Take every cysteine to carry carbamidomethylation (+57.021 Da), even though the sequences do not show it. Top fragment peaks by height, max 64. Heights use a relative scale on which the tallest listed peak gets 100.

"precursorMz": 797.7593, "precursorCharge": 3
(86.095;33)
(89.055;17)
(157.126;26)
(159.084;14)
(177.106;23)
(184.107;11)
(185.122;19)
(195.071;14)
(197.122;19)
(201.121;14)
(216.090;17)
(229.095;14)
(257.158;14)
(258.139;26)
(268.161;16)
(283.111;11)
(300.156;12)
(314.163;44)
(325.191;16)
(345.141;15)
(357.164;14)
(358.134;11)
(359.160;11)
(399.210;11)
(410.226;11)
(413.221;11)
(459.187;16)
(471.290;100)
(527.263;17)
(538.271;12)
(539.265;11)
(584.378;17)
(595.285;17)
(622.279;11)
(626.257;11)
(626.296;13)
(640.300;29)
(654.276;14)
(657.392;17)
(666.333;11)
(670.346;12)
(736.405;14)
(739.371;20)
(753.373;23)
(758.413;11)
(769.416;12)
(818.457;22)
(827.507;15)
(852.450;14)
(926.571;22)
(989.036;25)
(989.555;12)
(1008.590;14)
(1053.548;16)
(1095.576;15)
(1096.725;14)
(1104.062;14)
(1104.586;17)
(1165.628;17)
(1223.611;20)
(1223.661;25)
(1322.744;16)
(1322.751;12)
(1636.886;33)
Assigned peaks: imm(L/I) (86.095), b2 (185.122), y2-18 (257.158), y2-17 (258.139), b3-18 (268.161), internal PVQ (325.191), internal TEN (345.141), internal ENN (358.134), internal NNIA (413.221), internal TENN (459.187), y4 (471.290), internal WTHI (538.271), y5 (584.378), b6-17 (626.296), b7-17 (739.371), y14^2 (818.457), y17^2 (989.036), y17^2+i (989.555), y8 (1008.590), y18^2 (1053.548), y19-17^2 (1095.576), y19^2 (1104.062), y10 (1223.661), y11 (1322.744)
Putative peptide: ALTENNIAEIVSQWTHIPVQK (0.90)
Modified residues: none | Chemical formula: C107H171N29O33 | Mass error: -1.4 ppm | Cleavages seen: 9 of 20 | Organism: Helicobacter pylori | Termini: one end was not made by the enzyme

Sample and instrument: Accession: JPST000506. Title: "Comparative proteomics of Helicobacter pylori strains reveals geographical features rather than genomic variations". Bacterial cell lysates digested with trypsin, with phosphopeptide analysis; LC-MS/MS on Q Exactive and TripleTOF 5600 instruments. The sample: organism: Helicobacter pylori. Protease: trypsin.